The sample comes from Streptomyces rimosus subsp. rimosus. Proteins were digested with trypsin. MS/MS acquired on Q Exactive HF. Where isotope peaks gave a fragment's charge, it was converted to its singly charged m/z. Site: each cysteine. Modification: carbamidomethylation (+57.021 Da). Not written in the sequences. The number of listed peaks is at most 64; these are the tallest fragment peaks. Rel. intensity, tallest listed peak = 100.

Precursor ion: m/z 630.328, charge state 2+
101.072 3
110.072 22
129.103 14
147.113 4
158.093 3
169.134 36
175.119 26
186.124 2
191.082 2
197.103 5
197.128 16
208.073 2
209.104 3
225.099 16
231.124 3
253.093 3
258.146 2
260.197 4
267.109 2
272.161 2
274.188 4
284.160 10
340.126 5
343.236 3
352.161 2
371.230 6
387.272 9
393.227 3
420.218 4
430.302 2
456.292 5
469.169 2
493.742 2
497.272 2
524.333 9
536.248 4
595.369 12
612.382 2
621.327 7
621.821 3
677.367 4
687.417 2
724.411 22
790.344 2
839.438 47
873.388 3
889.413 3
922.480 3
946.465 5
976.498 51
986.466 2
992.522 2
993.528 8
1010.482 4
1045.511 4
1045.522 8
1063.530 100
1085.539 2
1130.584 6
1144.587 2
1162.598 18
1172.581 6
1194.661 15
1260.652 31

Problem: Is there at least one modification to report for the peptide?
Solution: Negative.

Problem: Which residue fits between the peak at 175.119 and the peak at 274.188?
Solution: Observed difference: 99.069. Matching residue: valine (V). Residue mass: 99.068.

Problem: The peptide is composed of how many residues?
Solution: A total of 11 residues.

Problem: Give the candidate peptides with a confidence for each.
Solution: PVSHDEAHLVR, high, 99%

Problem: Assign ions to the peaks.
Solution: 1063.530 [y9]; 976.498 [y8]; 839.438 [y7]; 169.134 [a2]; 175.119 [y1]; 724.411 [y6]; 110.072 [immonium H]; 1162.598 [y10]; 225.099 [SH internal]; 197.128 [b2]; 595.369 [y5]; 284.160 [b3]; 524.333 [y4]; 387.272 [y3]; 1045.522 [y9-H2O]; 621.327 [precursor-H2O++]; 197.103 [SH-CO internal]; 340.126 [SHD internal]; 274.188 [y2]; 536.248 [b5]; 209.104 [AH internal]; 621.821 [precursor-NH3++]; 253.093 [HD internal]; 158.093 [y1-NH3]; 873.388 [b8]; 1144.587 [y10-H2O]; 493.742 [b9++]; 469.169 [SHDE internal]; 1085.539 [b10]; 986.466 [b9]

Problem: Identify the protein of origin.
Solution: PRC-barrel domain protein (SRIMR7_11620, A0ABY3YY85), residues 213 to 223.

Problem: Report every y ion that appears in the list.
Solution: y1, y2, y3, y4, y5, y6, y7, y8, y9 and y10.

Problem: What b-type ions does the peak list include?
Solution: b2, b3, b5, b8, b9 and b10.

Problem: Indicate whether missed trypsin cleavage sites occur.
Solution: None were missed.